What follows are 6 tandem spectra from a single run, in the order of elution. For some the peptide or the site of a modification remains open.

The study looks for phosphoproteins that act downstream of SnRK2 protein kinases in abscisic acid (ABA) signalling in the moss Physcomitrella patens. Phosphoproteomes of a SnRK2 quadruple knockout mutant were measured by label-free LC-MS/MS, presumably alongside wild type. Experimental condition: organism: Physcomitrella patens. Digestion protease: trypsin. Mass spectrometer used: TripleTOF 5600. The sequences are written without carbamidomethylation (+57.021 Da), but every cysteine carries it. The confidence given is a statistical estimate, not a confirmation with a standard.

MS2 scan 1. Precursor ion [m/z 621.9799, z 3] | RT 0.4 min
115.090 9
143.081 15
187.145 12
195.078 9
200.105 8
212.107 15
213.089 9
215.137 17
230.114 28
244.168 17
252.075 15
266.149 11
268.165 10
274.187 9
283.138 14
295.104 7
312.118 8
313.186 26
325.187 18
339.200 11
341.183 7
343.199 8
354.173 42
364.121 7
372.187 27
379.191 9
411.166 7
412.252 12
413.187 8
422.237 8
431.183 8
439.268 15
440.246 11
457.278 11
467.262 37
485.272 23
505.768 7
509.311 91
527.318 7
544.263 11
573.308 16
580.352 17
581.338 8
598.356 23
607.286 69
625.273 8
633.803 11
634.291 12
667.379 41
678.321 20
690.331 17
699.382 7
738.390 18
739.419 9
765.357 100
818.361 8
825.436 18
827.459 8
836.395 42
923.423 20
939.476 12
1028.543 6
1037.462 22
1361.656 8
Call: AAQTIITQNSASAPVS[+79.9663]PK (0.99)
Fragment matches:
115.090 9 unknown
143.081 15 b2
187.145 12 internal TI-CO
195.078 9 unknown
200.105 8 internal AQ
212.107 15 unknown
213.089 9 unknown
215.137 17 internal TI
230.114 28 internal QT
244.168 17 y2
252.075 15 unknown
266.149 11 unknown
268.165 10 internal APV
274.187 9 unknown
283.138 14 unknown
295.104 7 unknown
312.118 8 unknown
313.186 26 y3-H3PO4
325.187 18 internal QTI-H2O
339.200 11 unknown
341.183 7 unknown
343.199 8 internal QTI
354.173 42 b4-H2O
364.121 7 unknown
372.187 27 b4
379.191 9 unknown
411.166 7 y3
412.252 12 y4-H3PO4
413.187 8 unknown
422.237 8 unknown
431.183 8 unknown
439.268 15 unknown
440.246 11 unknown
457.278 11 a5
467.262 37 b5-H2O
485.272 23 b5
505.768 7 unknown
509.311 91 y5-H3PO4
527.318 7 unknown
544.263 11 unknown
573.308 16 unknown
580.352 17 b6-H2O
581.338 8 unknown
598.356 23 b6
607.286 69 y5
625.273 8 y12-NH3++
633.803 11 unknown
634.291 12 unknown
667.379 41 y7-H3PO4
678.321 20 y6
690.331 17 y13++
699.382 7 unknown
738.390 18 unknown
739.419 9 unknown
765.357 100 y7
818.361 8 unknown
825.436 18 y9-H3PO4
827.459 8 b8
836.395 42 y8
923.423 20 y9
939.476 12 unknown
1028.543 6 b10
1037.462 22 y10
1361.656 8 y13-H2O

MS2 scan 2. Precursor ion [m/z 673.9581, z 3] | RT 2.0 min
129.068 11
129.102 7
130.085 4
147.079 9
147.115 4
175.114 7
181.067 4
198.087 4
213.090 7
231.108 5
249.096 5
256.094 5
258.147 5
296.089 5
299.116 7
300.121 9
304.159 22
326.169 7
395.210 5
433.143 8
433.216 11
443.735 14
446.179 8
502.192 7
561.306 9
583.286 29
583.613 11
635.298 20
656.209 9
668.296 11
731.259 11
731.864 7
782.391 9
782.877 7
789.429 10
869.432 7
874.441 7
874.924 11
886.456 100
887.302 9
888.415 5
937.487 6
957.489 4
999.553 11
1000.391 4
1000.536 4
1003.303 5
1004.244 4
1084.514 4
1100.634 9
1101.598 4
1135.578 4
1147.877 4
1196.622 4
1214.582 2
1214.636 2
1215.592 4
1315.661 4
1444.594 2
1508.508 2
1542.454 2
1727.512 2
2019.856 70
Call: S[+79.9663]SSDTM[+15.9949]TNTLPDLKEER (0.40); alternatively SS[+79.9663]SDTM[+15.9949]TNTLPDLKEER (0.30); alternatively SSS[+79.9663]DTM[+15.9949]TNTLPDLKEER (0.25)
The site of the modification is ambiguous.
Fragment matches, taking the likeliest candidate:
129.068 11 unknown
129.102 7 unknown
130.085 4 unknown
147.079 9 unknown
147.115 4 unknown
175.114 7 unknown
181.067 4 unknown
198.087 4 unknown
213.090 7 unknown
231.108 5 unknown
249.096 5 unknown
256.094 5 unknown
258.147 5 unknown
296.089 5 unknown
299.116 7 unknown
300.121 9 unknown
304.159 22 y2
326.169 7 internal LPD
395.210 5 y6++
433.143 8 unknown
433.216 11 unknown
443.735 14 y7++
446.179 8 unknown
502.192 7 unknown
561.306 9 y4
583.286 29 unknown
583.613 11 unknown
635.298 20 unknown
656.209 9 unknown
668.296 11 unknown
731.259 11 unknown
731.864 7 y12++
782.391 9 y13++
782.877 7 unknown
789.429 10 unknown
869.432 7 y7-NH3
874.441 7 unknown
874.924 11 unknown
886.456 100 y7
887.302 9 unknown
888.415 5 unknown
937.487 6 unknown
957.489 4 unknown
999.553 11 y8
1000.391 4 unknown
1000.536 4 unknown
1003.303 5 b9-H2O
1004.244 4 unknown
1084.514 4 unknown
1100.634 9 unknown
1101.598 4 unknown
1135.578 4 unknown
1147.877 4 unknown
1196.622 4 y10-H2O
1214.582 2 unknown
1214.636 2 y10
1215.592 4 unknown
1315.661 4 y11
1444.594 2 unknown
1508.508 2 unknown
1542.454 2 unknown
1727.512 2 unknown
2019.856 70 p

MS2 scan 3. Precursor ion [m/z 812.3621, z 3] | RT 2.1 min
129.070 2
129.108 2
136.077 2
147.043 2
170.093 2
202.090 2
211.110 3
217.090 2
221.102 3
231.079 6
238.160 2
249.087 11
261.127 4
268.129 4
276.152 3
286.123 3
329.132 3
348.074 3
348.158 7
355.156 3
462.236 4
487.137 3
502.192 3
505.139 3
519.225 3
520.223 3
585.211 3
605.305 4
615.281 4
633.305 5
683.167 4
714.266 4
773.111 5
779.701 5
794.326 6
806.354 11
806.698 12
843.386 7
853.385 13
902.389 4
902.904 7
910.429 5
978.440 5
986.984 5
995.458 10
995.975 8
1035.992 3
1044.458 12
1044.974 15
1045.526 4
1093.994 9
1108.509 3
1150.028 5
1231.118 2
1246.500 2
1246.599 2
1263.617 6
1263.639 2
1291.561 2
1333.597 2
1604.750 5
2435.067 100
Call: M[+15.9949]TVGNLTGSQS[+79.9663]PNENYESVRR (0.45); alternatively M[+15.9949]TVGNLTGS[+79.9663]QSPNENYESVRR (0.30); alternatively M[+15.9949]TVGNLT[+79.9663]GSQSPNENYESVRR (0.15)
The site of the modification is ambiguous.
Fragment matches, taking the likeliest candidate:
129.070 2 unknown
129.108 2 unknown
136.077 2 immonium Y
147.043 2 unknown
170.093 2 unknown
202.090 2 unknown
211.110 3 unknown
217.090 2 unknown
221.102 3 unknown
231.079 6 b2-H2O
238.160 2 unknown
249.087 11 b2
261.127 4 unknown
268.129 4 unknown
276.152 3 unknown
286.123 3 unknown
329.132 3 unknown
348.074 3 unknown
348.158 7 b3
355.156 3 unknown
462.236 4 y7++
487.137 3 unknown
502.192 3 b5-NH3
505.139 3 unknown
519.225 3 b5
520.223 3 unknown
585.211 3 unknown
605.305 4 unknown
615.281 4 b6-NH3
633.305 5 unknown
683.167 4 unknown
714.266 4 unknown
773.111 5 unknown
779.701 5 p-H3PO4+++
794.326 6 unknown
806.354 11 p-H2O+++
806.698 12 p-NH3+++
843.386 7 unknown
853.385 13 y15-H3PO4++
902.389 4 y15++
902.904 7 unknown
910.429 5 unknown
978.440 5 unknown
986.984 5 unknown
995.458 10 y18-H3PO4++
995.975 8 unknown
1035.992 3 unknown
1044.458 12 y18++
1044.974 15 unknown
1045.526 4 unknown
1093.994 9 y19++
1108.509 3 unknown
1150.028 5 unknown
1231.118 2 unknown
1246.500 2 unknown
1246.599 2 y10-NH3
1263.617 6 y10
1263.639 2 unknown
1291.561 2 unknown
1333.597 2 unknown
1604.750 5 y14-H3PO4
2435.067 100 p

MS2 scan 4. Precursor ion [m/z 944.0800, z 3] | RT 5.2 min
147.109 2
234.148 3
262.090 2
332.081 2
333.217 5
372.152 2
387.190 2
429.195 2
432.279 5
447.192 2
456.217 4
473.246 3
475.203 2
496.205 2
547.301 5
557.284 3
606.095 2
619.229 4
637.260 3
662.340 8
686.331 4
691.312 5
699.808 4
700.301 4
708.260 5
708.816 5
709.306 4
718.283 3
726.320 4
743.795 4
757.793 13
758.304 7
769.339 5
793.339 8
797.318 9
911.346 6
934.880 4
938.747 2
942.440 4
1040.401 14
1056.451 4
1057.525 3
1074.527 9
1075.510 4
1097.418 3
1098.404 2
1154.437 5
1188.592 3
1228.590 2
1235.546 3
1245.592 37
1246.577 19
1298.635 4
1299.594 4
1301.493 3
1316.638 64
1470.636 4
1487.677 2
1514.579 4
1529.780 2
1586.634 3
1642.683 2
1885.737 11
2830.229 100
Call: RETS[+79.9663]TAANEGGM[+15.9949]NVAGNEPSVDDVVSK (0.65); alternatively RETST[+79.9663]AANEGGM[+15.9949]NVAGNEPSVDDVVSK (0.25); alternatively RET[+79.9663]STAANEGGM[+15.9949]NVAGNEPSVDDVVSK (0.10)
The site of the modification is ambiguous.
Fragment matches, taking the likeliest candidate:
147.109 2 unknown
234.148 3 y2
262.090 2 unknown
332.081 2 unknown
333.217 5 y3
372.152 2 internal ANEG
387.190 2 unknown
429.195 2 internal VDDV
432.279 5 y4
447.192 2 unknown
456.217 4 b4-H3PO4
473.246 3 y9++
475.203 2 unknown
496.205 2 unknown
547.301 5 y5
557.284 3 unknown
606.095 2 unknown
619.229 4 unknown
637.260 3 unknown
662.340 8 y6
686.331 4 unknown
691.312 5 unknown
699.808 4 unknown
700.301 4 unknown
708.260 5 b13++
708.816 5 b14-H3PO4++
709.306 4 unknown
718.283 3 unknown
726.320 4 unknown
743.795 4 unknown
757.793 13 b14++
758.304 7 unknown
769.339 5 unknown
793.339 8 unknown
797.318 9 b7
911.346 6 b8
934.880 4 unknown
938.747 2 unknown
942.440 4 b9-H3PO4
1040.401 14 b9
1056.451 4 b11-H3PO4
1057.525 3 y10-NH3
1074.527 9 y10
1075.510 4 unknown
1097.418 3 b10
1098.404 2 unknown
1154.437 5 b11
1188.592 3 y11
1228.590 2 y12-NH3
1235.546 3 unknown
1245.592 37 y12
1246.577 19 unknown
1298.635 4 y13-H2O
1299.594 4 y13-NH3
1301.493 3 b12
1316.638 64 y13
1470.636 4 unknown
1487.677 2 b15-H3PO4
1514.579 4 b14
1529.780 2 unknown
1586.634 3 unknown
1642.683 2 b16
1885.737 11 b18
2830.229 100 unknown

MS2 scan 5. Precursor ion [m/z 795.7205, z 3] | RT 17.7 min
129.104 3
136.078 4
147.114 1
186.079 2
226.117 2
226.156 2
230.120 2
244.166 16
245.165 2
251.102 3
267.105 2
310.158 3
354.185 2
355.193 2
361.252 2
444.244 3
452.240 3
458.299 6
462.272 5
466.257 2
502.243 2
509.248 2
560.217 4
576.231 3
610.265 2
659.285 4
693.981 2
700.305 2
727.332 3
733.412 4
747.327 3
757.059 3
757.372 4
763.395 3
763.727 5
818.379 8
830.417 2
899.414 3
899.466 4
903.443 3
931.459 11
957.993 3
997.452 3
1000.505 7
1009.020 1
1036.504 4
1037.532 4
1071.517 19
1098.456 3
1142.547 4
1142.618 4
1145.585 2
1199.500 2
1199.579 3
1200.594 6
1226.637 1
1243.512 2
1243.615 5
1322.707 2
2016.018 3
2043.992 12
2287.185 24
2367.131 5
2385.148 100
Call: YSGREPQLLTAATATRS[+79.9663]EEPK (0.60); alternatively YSGREPQLLTAATAT[+79.9663]RSEEPK (0.35)
The site of the modification is ambiguous.
Fragment matches, taking the likeliest candidate:
129.104 3 y1-H2O
136.078 4 immonium Y
147.114 1 y1
186.079 2 unknown
226.117 2 unknown
226.156 2 y2-H2O
230.120 2 unknown
244.166 16 y2
245.165 2 unknown
251.102 3 b2
267.105 2 unknown
310.158 3 unknown
354.185 2 unknown
355.193 2 y3-H2O
361.252 2 unknown
444.244 3 unknown
452.240 3 unknown
458.299 6 unknown
462.272 5 unknown
466.257 2 unknown
502.243 2 y4
509.248 2 unknown
560.217 4 unknown
576.231 3 b5-NH3
610.265 2 unknown
659.285 4 unknown
693.981 2 unknown
700.305 2 unknown
727.332 3 unknown
733.412 4 unknown
747.327 3 unknown
757.059 3 unknown
757.372 4 unknown
763.395 3 unknown
763.727 5 unknown
818.379 8 b7
830.417 2 unknown
899.414 3 unknown
899.466 4 y8-H3PO4
903.443 3 unknown
931.459 11 b8
957.993 3 b18-H3PO4++
997.452 3 y8
1000.505 7 y9-H3PO4
1009.020 1 unknown
1036.504 4 unknown
1037.532 4 unknown
1071.517 19 b19++
1098.456 3 unknown
1142.547 4 unknown
1142.618 4 unknown
1145.585 2 b10
1199.500 2 unknown
1199.579 3 unknown
1200.594 6 unknown
1226.637 1 unknown
1243.512 2 unknown
1243.615 5 y12-H3PO4
1322.707 2 unknown
2016.018 3 unknown
2043.992 12 b19-H3PO4
2287.185 24 unknown
2367.131 5 unknown
2385.148 100 p

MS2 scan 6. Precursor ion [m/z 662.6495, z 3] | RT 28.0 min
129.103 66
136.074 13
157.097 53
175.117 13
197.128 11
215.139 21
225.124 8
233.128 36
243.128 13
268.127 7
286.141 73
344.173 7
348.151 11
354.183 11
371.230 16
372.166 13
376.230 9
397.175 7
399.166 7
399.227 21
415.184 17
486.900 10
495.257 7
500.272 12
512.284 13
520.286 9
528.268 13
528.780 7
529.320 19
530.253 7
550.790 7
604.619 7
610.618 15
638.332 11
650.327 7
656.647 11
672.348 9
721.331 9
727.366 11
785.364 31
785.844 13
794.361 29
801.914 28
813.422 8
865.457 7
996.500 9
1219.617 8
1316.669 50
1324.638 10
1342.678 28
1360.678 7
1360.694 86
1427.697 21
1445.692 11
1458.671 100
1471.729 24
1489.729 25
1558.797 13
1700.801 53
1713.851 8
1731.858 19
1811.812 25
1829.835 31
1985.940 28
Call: GVEIEPYSSLNTS[+79.9663]PTRR (0.80); alternatively GVEIEPYSSLNT[+79.9663]SPTRR (0.10); alternatively GVEIEPYS[+79.9663]SLNTSPTRR (0.05); alternatively GVEIEPYSS[+79.9663]LNTSPTRR (0.05)
The site of the modification is ambiguous.
Fragment matches, taking the likeliest candidate:
129.103 66 a2
136.074 13 immonium Y
157.097 53 b2
175.117 13 y1
197.128 11 unknown
215.139 21 unknown
225.124 8 unknown
233.128 36 unknown
243.128 13 unknown
268.127 7 b3-H2O
286.141 73 b3
344.173 7 unknown
348.151 11 unknown
354.183 11 unknown
371.230 16 a4
372.166 13 unknown
376.230 9 unknown
397.175 7 unknown
399.166 7 unknown
399.227 21 b4
415.184 17 unknown
486.900 10 unknown
495.257 7 unknown
500.272 12 a5
512.284 13 unknown
520.286 9 unknown
528.268 13 b5
528.780 7 unknown
529.320 19 y4
530.253 7 unknown
550.790 7 y10-H3PO4++
604.619 7 unknown
610.618 15 y15+++
638.332 11 unknown
650.327 7 unknown
656.647 11 p-H2O+++
672.348 9 unknown
721.331 9 y12-NH3++
727.366 11 unknown
785.364 31 y13-H2O++
785.844 13 y13-NH3++
794.361 29 y13++
801.914 28 y14-H3PO4++
813.422 8 y7-H3PO4
865.457 7 unknown
996.500 9 unknown
1219.617 8 unknown
1316.669 50 unknown
1324.638 10 unknown
1342.678 28 unknown
1360.678 7 unknown
1360.694 86 y12-H3PO4
1427.697 21 unknown
1445.692 11 unknown
1458.671 100 y12
1471.729 24 unknown
1489.729 25 y13-H3PO4
1558.797 13 unknown
1700.801 53 y14
1713.851 8 b16-H3PO4
1731.858 19 y15-H3PO4
1811.812 25 b16
1829.835 31 y15
1985.940 28 p